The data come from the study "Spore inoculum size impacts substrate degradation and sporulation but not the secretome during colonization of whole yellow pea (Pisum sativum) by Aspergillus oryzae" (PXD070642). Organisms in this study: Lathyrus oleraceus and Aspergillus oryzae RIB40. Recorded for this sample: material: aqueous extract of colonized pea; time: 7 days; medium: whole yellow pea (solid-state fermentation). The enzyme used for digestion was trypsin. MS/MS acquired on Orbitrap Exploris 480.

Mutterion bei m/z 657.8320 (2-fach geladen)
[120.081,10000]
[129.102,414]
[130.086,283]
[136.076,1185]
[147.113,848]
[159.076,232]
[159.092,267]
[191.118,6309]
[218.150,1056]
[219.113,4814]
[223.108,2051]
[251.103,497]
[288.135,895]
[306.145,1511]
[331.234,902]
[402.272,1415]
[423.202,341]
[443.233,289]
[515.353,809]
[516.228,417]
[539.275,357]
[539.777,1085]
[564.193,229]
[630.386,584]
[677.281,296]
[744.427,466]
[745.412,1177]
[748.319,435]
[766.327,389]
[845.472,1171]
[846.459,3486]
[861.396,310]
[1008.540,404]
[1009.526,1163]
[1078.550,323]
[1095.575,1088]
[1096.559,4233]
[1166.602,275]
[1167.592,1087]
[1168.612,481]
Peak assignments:
147.113 → y1
218.150 → y2
331.234 → y3
402.272 → y4
515.353 → y5
630.386 → y6
745.412 → y7
846.459 → y8
1009.526 → y9
1096.559 → y10
1167.592 → y11
219.113 → b2
306.145 → b3
129.102 → y1-H2O
130.086 → y1-NH3
1078.550 → y10-H2O
539.777 → y10-H2O++
288.135 → b3-H2O
191.118 → a2
159.076 → internal AS
223.108 → internal SY-CO
251.103 → internal SY
120.081 → immonium F
136.076 → immonium Y
Shortlist:
#1 FASYTN(deam)DIALAK	95%
Chemical formula: C60H91N13O20
Precursor error: -0.7 ppm
Explained intensity: 87%
Bonds covered: 11 of 11
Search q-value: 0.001
Precursor neutral mass: 1313.649 Da